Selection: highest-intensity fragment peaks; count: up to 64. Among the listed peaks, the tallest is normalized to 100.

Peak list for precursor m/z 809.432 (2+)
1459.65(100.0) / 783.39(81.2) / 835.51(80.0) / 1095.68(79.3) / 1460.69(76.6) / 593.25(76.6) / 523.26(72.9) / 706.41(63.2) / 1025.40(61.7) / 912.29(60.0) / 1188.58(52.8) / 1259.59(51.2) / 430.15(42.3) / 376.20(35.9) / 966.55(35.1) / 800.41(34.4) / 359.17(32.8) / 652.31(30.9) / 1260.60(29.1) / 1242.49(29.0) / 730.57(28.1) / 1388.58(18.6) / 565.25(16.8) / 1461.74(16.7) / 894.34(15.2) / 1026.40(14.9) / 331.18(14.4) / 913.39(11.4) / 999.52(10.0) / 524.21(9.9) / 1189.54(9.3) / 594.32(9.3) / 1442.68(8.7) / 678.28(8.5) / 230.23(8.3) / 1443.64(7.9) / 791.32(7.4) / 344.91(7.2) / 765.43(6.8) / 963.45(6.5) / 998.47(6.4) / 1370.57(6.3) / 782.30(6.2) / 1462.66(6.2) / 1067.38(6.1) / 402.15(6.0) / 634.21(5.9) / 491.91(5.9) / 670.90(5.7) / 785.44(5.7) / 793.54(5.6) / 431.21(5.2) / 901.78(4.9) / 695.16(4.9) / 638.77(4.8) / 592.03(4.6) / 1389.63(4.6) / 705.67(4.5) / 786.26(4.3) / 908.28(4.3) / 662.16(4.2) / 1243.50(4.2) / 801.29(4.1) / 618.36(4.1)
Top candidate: (+229.16)-EAYLEMEFK(+229.16) [near certain, 99%]
Mods: a TMT 6/10/11-plex tag on the N-terminus and a TMT 6/10/11-plex tag on K9
Chemical formula: C69[13C]8H118N12[15N]2O21S
Share of listed intensity explained: 68%
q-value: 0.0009
Protein match: Zinc finger protein 638 (ZNF638, Q14966)
Protein's organism: Homo sapiens
Neutral mass: 1616.849 Da
Order taken from the database: none
Peak annotations:
331.18	a(1)
359.17	b(1)
376.20	y(1)
402.15	a(2)
430.15	b(2)
431.21	b(2) isotope
523.26	y(2)
524.21	y(2) isotope
565.25	a(3)
593.25	b(3)
594.32	b(3) isotope
652.31	y(3)
678.28	a(4)
706.41	b(4)
765.43	y(4)-H2O
783.39	y(4)
800.41	p-H2O^2+
835.51	b(5)
894.34	y(5)-H2O
912.29	y(5)
913.39	y(5) isotope
966.55	b(6)
1025.40	y(6)
1026.40	y(6) isotope
1067.38	a(7)
1188.58	y(7)
1189.54	y(7) isotope
1242.49	b(8)
1243.50	b(8) isotope
1259.59	y(8)
1260.60	y(8) isotope

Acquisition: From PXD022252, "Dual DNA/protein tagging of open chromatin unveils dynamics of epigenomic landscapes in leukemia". The sample was taken from Homo sapiens. Peptides were produced with trypsin as the protease. Recorded with CID fragmentation (instrument: LTQ Orbitrap). Fragment masses are of low resolution, good to about 0.5 m/z.